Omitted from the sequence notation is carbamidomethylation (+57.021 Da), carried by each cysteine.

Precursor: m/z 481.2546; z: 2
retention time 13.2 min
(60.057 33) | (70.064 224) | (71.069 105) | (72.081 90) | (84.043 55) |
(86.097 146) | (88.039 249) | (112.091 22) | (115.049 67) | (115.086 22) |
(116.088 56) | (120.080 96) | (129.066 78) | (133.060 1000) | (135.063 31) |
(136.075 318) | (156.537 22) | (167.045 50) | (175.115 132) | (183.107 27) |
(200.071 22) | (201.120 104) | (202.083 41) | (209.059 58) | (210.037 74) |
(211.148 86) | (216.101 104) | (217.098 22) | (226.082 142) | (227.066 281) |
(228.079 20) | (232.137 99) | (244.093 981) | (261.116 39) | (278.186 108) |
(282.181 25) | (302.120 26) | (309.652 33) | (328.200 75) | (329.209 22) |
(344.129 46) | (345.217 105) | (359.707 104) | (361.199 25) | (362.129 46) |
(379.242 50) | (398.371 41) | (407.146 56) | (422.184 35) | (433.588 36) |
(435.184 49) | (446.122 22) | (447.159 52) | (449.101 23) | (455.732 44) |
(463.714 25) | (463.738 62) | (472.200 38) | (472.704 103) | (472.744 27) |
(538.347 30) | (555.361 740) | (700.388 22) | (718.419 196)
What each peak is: no ion series assigned
Plausible peptides: no peptide assigned

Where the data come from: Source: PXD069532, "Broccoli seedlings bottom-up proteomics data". The sample was obtained from Brassica oleracea var. italica. Digest: trypsin. Instrument: 6550 iFunnel Q-TOF LC/MS; fragmentation: HCD.